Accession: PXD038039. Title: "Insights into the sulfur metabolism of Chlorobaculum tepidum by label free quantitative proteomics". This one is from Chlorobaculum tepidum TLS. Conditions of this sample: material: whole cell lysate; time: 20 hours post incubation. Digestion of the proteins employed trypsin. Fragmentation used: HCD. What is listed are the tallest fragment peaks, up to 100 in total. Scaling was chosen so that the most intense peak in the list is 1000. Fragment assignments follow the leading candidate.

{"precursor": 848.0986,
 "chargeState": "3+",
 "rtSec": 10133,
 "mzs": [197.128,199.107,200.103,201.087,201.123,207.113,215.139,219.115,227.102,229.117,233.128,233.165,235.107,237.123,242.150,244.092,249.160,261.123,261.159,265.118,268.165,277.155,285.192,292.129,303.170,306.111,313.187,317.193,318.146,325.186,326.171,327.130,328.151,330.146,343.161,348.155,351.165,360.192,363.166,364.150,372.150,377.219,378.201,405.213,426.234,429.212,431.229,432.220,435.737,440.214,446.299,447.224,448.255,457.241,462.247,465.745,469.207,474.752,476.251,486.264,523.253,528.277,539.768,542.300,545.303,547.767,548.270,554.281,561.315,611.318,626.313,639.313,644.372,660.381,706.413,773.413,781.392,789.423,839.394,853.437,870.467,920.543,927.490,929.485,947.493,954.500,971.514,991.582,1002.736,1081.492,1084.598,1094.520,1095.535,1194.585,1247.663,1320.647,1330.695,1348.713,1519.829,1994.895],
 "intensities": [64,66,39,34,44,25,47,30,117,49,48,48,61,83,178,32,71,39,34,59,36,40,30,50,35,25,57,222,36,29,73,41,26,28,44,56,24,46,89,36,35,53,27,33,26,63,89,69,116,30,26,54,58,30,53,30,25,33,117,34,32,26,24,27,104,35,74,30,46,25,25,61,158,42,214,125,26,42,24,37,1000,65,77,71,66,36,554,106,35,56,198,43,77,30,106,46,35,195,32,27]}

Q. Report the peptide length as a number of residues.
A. The peptide has 24 residues.

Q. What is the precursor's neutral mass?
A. Subtract 1.00728 from the m/z and multiply the result by 3: 2541.274 Da.

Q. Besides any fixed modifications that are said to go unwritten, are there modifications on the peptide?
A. No.

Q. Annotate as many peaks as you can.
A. IT-H2O internal (197.128); TP internal (199.107); AE internal (201.087); EV-CO internal (201.123); YA-CO internal (207.113); IT internal (215.139); PE internal (227.102); EV internal (229.117); YA internal (235.107); TY-CO internal (237.123); b3 (242.150); LY-CO internal (249.160); TY internal (265.118); LY internal (277.155); y3 (317.193); PEV internal (326.171); TPE internal (328.151); ITY-H2O internal (360.192); YAE internal (364.150); EANG internal (372.150); a4 (377.219); ITY internal (378.201); b4 (405.213); y4 (432.220); y8^2 (435.737); a5 (448.255); YAYA internal (469.207); b5 (476.251); y9^2 (486.264); y5-NH3 (528.277); y5 (545.303); PEVLD internal (554.281); a6 (611.318); b6 (639.313); y6 (644.372); y7 (773.413); b8 (839.394); y8-NH3 (853.437); y8 (870.467); y9 (971.514); b11 (1081.492); y10 (1084.598); b12 (1194.585); y11 (1247.663); y12-H2O (1330.695); y12 (1348.713)

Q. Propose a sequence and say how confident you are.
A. GALYAYAEANGITYITPEVLDAAR (confidence 99%)
Another precursor seems to contribute: NPLHVVESAM[+15.9949]VGADIATIPYSVIK, charge 3, m/z 847.45; its peaks: b3 (325.186); y4 (446.299); b4 (462.247); b5 (561.315); b6 (660.381); y6 (706.413); b7 (789.423); y8 (920.543); b9 (947.493); y9 (991.582)